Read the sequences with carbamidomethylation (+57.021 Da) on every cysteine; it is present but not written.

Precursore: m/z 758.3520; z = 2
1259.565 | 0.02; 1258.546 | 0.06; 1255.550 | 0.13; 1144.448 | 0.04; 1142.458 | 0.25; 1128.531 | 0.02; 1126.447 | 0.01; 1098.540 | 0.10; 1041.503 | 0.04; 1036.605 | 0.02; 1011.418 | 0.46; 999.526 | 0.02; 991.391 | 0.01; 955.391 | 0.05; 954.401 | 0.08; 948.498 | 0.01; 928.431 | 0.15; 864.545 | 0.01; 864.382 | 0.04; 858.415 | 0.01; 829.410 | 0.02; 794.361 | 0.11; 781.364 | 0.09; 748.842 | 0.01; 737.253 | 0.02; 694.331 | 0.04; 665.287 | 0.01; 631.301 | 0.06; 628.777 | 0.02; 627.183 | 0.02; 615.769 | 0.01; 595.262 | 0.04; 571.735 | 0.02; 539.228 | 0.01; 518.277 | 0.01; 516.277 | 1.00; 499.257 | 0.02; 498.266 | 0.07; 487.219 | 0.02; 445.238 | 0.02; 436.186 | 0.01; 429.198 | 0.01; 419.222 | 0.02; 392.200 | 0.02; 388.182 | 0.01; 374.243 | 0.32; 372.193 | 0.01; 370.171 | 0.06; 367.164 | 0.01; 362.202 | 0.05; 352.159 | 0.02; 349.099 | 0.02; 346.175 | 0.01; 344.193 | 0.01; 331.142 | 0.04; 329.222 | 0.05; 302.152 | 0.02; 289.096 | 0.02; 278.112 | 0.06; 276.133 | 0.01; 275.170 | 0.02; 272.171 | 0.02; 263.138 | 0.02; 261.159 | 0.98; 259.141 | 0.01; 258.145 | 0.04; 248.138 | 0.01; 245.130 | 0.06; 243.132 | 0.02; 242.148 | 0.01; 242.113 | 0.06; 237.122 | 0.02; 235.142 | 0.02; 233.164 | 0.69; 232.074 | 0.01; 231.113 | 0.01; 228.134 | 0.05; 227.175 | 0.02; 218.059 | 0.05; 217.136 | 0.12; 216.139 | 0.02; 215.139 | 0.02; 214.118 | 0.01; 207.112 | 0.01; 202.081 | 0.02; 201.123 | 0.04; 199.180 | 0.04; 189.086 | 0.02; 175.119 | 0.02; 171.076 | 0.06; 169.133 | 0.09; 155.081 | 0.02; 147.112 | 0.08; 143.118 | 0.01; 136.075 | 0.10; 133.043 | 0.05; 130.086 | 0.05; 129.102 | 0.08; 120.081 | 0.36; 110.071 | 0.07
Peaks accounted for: y_1 +K (147.11) | y_2 +Q (275.17) | y_3 +S (362.20) | y_4 +G (419.22) | y_5 +P (516.28) | y_6 +D (631.30) | y_7 +Y (794.36) | y_8 +C (954.40) | y_9 +G (1011.42) | y_10 +M (1142.46) | y_10(2+) (571.74) | y_11 +L (1255.55) | b_2 +IF (261.16) | b_3 +L (374.24) | y_1-18 (129.10) | y_1-17 (130.09) | y_2-17 (258.15) | y_3-18 (344.19) | y_5-18 (498.27) | a_2 (233.16) | int(PG) (155.08) | int(LM-28) (217.14) | int(GC) (218.06) | int(PGS) (242.11) | int(LM) (245.13) | int(LMG) (302.15) | int(MGC) (349.10) | int(PGSQ) (370.17) | int(FLM) (392.20) | imm. F (120.08) | imm. C(cam) (133.04) | imm. Y (136.08)
First choice: IFLMGCYDPGSQK, probability 99%
PTMs: only the fixed ones
Chemical formula: C67H102N16O20S2
Mass error: -0.2 ppm
Share of listed intensity explained: 74%
Backbone bonds with an ion: 11 of 12
From protein: DNA ligase 3 (LIG3, P49916)
Neutral mass: 1514.689 Da
Order not shown by the fragments: I1-F2

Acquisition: The origin of the sample is Homo sapiens. The sample: strain: K562; treatment: none (nuclear proteome); extract: nuclear extract, FASP digest; method: label-free, SAX fractionation; fraction: SAX pH 6. The fragments were produced by HCD.